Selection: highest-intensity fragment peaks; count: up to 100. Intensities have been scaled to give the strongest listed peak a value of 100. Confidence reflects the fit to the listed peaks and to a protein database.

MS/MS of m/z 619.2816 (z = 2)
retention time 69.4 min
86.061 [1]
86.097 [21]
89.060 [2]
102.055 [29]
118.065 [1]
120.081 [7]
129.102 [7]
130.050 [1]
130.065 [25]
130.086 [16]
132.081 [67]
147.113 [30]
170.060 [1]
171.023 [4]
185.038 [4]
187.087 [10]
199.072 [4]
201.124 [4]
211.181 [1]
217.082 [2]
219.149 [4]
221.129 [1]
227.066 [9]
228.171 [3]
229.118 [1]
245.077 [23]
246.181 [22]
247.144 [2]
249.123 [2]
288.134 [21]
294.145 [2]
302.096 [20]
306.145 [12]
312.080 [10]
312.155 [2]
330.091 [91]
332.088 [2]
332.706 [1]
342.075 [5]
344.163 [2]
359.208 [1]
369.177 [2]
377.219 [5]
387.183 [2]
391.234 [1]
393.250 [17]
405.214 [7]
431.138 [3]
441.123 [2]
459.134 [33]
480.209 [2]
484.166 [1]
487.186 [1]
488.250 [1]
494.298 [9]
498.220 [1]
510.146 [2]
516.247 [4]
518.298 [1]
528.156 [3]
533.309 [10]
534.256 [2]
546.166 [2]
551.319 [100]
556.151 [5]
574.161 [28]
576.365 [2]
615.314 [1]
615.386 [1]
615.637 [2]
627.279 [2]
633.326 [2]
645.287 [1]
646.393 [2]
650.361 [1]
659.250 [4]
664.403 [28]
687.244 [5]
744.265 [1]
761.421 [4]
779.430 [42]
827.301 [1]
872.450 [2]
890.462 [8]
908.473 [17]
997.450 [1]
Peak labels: 551.32: y5 | 330.09: b2 | 779.43: y7 | 459.13: b3 | 147.11: y1 | 102.06: imm. E | 664.40: y6 | 574.16: b4 | 245.08: int ED | 246.18: y2 | 86.10: imm. L/I | 288.13: int GTF-H2O | 302.10: a2 | 908.47: y8 | 393.25: y3 | 130.09: y1-NH3 | 306.15: int GTF | 533.31: y5-H2O | 312.08: b2-H2O | 494.30: y4 | 227.07: int ED-H2O | 890.46: y8-H2O | 120.08: imm. F | 129.10: y1-H2O | 405.21: int GTFV | 556.15: b4-H2O | 687.24: b5 | 761.42: y7-H2O | 659.25: a5 | 201.12: int DI-CO | 219.15: int FV-CO | 431.14: a3 | 228.17: y2-H2O | 249.12: int TF | 441.12: b3-H2O | 646.39: y6-H2O | 247.14: int FV | 546.17: a4 | 217.08: int ED-CO | 744.27: b6 | 332.71: y6^2 | 827.30: b7-H2O | 221.13: int TF-CO | 229.12: int DI
Rank 1: C[+39.9949]WEDIGTFVK
Conf.: 75%
Alternatives: other, probability 25%
Precursor neutral mass: 1236.549 Da

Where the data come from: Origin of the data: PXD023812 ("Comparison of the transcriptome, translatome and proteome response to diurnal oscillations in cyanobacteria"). The sample under study is from Synechocystis sp. PCC 6803 substr. GT-I. Sample conditions: strain: PCC 6803 substrain GT-I; material: cells; medium: BG-11; setting: turbidostat photobioreactor, artificial day-night light regime, 7% CO2. The enzyme used for digestion was trypsin. Peptides were fragmented with HCD and the spectra were recorded on Q Exactive HF.